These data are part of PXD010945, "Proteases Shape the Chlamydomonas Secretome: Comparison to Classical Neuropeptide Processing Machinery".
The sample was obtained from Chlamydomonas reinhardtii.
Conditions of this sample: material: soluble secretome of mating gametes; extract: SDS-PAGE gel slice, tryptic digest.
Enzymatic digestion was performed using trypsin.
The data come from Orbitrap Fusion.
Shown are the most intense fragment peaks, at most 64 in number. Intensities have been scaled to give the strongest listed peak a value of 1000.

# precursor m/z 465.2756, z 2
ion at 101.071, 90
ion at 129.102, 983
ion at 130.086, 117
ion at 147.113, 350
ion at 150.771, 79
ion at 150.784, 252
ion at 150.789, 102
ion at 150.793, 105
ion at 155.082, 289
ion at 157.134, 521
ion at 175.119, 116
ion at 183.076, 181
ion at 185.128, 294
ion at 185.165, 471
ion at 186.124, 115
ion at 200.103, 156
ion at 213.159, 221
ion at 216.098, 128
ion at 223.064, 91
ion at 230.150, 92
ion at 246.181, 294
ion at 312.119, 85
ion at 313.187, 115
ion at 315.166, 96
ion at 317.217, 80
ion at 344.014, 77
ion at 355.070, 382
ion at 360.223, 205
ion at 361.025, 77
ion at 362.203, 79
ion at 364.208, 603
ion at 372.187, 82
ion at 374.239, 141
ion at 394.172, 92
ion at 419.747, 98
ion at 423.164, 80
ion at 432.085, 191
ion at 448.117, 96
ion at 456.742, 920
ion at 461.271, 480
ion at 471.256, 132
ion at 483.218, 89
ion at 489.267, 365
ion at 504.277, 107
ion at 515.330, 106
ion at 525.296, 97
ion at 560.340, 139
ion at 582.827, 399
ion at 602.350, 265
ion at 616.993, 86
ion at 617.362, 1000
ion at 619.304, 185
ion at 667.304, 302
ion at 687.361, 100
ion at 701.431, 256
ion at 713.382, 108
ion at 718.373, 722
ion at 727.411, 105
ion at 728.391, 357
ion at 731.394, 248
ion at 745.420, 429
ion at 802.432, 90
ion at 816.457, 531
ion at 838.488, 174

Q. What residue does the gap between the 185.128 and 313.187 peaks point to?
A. With a residue mass of 128.059, glutamine (Q) matches the gap of 128.059.

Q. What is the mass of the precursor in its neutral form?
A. 928.537 Da, calculated as (m/z − 1.00728) × 2.

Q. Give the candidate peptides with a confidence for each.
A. IAQGVSGAVK (99%)

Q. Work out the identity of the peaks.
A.
m/z 101.071: Q immonium
m/z 129.102: y1-H2O
m/z 130.086: y1-NH3
m/z 147.113: y1
m/z 157.134: a2
m/z 185.128: b2
m/z 216.098: SGA internal
m/z 246.181: y2
m/z 313.187: b3
m/z 315.166: VSGA internal
m/z 317.217: y3
m/z 364.208: y8-H2O²⁺
m/z 372.187: QGVS internal
m/z 374.239: y4
m/z 461.271: y5
m/z 560.340: y6
m/z 617.362: y7
m/z 727.411: y8-H2O
m/z 728.391: y8-NH3
m/z 745.420: y8
m/z 816.457: y9
Likely interfering peptide: QAELENVK [z=2] - b2 200.103, y3 360.223, y4 489.267, y5 602.350, y6 731.394, y7 802.432